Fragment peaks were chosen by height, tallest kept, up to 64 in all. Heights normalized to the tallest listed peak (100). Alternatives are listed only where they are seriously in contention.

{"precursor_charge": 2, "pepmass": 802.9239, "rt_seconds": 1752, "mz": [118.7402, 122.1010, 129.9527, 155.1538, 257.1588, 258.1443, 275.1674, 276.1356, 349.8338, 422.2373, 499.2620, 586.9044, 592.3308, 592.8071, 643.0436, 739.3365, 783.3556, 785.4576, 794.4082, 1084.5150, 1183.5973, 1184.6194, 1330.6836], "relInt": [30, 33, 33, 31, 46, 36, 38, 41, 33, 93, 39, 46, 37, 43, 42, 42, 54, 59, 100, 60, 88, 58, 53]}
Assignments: {"275.1674": "y2 +QK", "422.2373": "y3 +F", "592.3308": "y5 +AV", "499.2620": "b4", "1084.5150": "b9", "1183.5973": "b10 +V", "1330.6836": "b11 +F", "257.1588": "y2-H2O", "258.1443": "y2-NH3", "794.4082": "parent-NH3 2+"}
Possible identities:
#1 RNEVKEQEAVFQK	90%
Modifications: none; Chemical formula: C69H113N21O23; Precursor error: +0.9 ppm; Bonds covered: 5 of 12; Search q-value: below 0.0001; Protein: Processing protease (BATR1942_06235, A0ABM5LWW2); Residues: 235-247; Organism: Bacillus atrophaeus; Residues the ladder does not order: R1-V4, K5-E8, Q12-K13

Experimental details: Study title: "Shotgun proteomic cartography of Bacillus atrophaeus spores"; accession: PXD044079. The sample was taken from Bacillus atrophaeus ATCC 9372. Sample details: strain: ATCC 9372; material: spores; extract: SDS-PAGE single band, trypsin digest. Protease for the digest: trypsin. The measurements were made on Q Exactive HF.